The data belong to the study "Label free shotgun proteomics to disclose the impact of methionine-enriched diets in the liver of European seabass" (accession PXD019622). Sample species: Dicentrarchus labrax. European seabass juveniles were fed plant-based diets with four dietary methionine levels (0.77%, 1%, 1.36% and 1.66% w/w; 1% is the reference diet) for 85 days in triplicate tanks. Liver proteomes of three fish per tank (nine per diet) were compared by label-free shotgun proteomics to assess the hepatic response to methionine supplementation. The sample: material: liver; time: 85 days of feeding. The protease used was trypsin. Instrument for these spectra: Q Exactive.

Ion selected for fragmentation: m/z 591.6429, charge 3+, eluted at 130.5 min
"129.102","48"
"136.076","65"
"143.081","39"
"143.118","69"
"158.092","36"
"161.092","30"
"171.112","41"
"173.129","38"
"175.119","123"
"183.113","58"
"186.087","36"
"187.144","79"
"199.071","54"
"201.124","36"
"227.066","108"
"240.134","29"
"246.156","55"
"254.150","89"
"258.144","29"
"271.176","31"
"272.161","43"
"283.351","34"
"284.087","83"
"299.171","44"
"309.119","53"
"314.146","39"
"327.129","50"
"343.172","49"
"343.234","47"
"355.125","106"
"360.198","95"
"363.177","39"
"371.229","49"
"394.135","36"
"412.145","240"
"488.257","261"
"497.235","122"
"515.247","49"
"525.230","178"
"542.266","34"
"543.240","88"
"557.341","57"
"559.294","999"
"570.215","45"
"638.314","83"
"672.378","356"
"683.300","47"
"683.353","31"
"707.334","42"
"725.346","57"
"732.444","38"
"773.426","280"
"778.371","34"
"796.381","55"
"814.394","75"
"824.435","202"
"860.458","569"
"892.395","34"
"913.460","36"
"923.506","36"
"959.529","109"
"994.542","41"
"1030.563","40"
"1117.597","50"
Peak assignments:
mz,ion
559.294,y5
860.458,y8
672.378,y6
773.426,y7
488.257,y4
412.145,b5-H2O
525.230,b6-H2O
175.119,y1
959.529,y9
227.066,b2-H2O
355.125,b4-H2O
360.198,y3
254.150,internal-LSA-H2O
543.240,b6
284.087,b3-H2O
638.314,b7-H2O
814.394,b9
143.118,internal-GI-CO
183.113,internal-LS-H2O
725.346,b8-H2O
796.381,b9-H2O
246.156,y2
1117.597,y11
343.172,y3-NH3
371.229,internal-GILS
515.247,a6
299.171,internal-GAGI
272.161,internal-LSA
171.112,internal-GI
1030.563,y10
314.146,internal-AQN
173.129,internal-LS-CO
186.087,internal-NA
158.092,y1-NH3
201.124,internal-LS
913.460,b10
542.266,y5-NH3
240.134,internal-SAV-H2O
258.144,internal-SAV
Top hit: EDGAGILSAVSTIAQNAR, probability 99%
Molecular formula: C73H125N23O28 | Matched intensity: 78% | Backbone bonds with an ion: 12 of 17 | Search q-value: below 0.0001